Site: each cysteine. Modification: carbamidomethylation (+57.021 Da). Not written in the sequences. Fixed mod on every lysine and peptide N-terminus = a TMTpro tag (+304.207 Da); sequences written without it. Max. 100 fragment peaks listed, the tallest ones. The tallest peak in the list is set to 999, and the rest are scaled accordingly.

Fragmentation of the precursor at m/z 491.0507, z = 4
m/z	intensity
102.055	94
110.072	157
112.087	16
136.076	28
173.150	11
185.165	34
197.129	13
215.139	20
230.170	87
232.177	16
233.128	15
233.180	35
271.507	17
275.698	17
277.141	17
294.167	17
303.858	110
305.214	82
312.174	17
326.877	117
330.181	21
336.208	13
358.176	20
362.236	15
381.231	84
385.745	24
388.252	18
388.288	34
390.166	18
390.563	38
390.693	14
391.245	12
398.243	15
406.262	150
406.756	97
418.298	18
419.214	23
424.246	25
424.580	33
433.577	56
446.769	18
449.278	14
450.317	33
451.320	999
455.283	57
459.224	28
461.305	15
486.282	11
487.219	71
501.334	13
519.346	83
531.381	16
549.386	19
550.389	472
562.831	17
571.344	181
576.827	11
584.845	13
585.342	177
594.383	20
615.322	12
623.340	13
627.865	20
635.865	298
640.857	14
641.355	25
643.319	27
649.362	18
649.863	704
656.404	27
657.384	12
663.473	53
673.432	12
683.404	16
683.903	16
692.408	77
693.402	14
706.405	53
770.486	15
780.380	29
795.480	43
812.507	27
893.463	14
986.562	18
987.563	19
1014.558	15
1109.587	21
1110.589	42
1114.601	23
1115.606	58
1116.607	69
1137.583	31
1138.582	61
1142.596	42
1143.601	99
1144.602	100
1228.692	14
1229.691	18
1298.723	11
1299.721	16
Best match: TIHRPPYEIVK, probability 99%
Mass error: -0.9 ppm; Bonds covered: 10 of 10; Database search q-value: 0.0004; Protein's organism: Homo sapiens; Observed mass: 1960.174 Da
Peak assignments: y1 +K 451.320 | y2 +V 550.389 | y2^2 275.698 | y3 +I 663.473 | b1 +T 406.262 | b2 +I 519.346 | b3 +H 656.404 | b4 +R 812.507 | b4^2 406.756 | b4^3 271.507 | b5^2 +P 455.283 | b5^3 303.858 | b6^3 +P 336.208 | b7^2 +Y 585.342 | b7^3 390.563 | b8 +E 1298.723 | b8^2 649.863 | b8^3 433.577 | b9^2 +I 706.405 | y4-NH3^2 388.252 | b2-H2O 501.334 | b4-NH3 795.480 | b4-NH3^2 398.243 | b5-NH3^2 446.769 | b7-NH3^2 576.827 | b8-H2O^2 640.857 | b8-NH3^2 641.355 | internal-HR 294.167 | internal-PPY 358.176 | internal-PYE 390.166 | internal-PPYE 487.219 | imm E 102.055 | imm H 110.072 | imm R-NH3 112.087 | imm Y 136.076 | tag ion 305.214 | b8 13C 1299.721

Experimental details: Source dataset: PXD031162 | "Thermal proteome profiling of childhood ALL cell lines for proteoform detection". The sample under study is from Homo sapiens. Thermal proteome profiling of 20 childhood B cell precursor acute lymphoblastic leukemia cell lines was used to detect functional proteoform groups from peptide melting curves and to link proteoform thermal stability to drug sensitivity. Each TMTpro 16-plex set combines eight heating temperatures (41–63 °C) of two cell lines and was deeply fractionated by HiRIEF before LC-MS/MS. Cells heated 3 min at 8 temperatures (41–63 °C), freeze-thaw lysis, soluble fraction digested with Lys-C/trypsin, TMTpro 16-plex labeled (two cell lines per set), HiRIEF fractionation (pI 3-10), nanoLC C18 on Q Exactive HF, DDA top5 HCD. Experimental condition: material: cells; health: childhood B cell precursor acute lymphoblastic leukemia; extract: soluble protein after heat treatment; fraction: 56. The peptides come from proteins digested with trypsin. The spectra come from Q Exactive HF, and fragmentation was by HCD.